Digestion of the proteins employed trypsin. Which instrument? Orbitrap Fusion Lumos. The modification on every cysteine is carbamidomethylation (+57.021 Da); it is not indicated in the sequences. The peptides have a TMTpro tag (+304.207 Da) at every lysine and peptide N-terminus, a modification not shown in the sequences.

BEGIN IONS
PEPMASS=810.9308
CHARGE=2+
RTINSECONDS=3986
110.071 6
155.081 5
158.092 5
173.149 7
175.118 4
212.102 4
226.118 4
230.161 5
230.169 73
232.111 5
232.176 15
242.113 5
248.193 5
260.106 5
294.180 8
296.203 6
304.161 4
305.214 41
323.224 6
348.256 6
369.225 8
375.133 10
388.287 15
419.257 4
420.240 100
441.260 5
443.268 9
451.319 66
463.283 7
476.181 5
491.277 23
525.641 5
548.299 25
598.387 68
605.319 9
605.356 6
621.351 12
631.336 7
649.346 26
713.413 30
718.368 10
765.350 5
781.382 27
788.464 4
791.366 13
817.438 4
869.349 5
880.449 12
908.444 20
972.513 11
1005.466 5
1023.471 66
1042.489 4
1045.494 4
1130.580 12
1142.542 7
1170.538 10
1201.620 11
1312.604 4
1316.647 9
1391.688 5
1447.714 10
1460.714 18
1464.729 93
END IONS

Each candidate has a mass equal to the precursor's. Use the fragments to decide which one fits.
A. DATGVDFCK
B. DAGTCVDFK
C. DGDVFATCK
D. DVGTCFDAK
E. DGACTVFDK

B, DAGTCVDFK. The b and y ions that match come to 8 for A, 13 for B, 4 for C, 4 for D and 7 for E.

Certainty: very strong, 99%
Explained peaks: b_1+ (420.240); y_2+ (598.387); b_7+ (1023.471); y_1+ (451.319); whole tag (305.214); y_3+ (713.413); b_4+ (649.346); b_3+ (548.299); b_2+ (491.277); b_6+ (908.444); b_5-H2O+ (791.366); a_6+ (880.449); a_4+ (621.351); y_7+ (1130.580); y_8+ (1201.620); y_5+ (972.513); b_8+ (1170.538); int CVD (375.133); a_8+ (1142.542); b_4-H2O+ (631.336); a_2+ (463.283); int TCVD (476.181); b_7-H2O+ (1005.466); int CV (260.106); int CV-CO (232.111)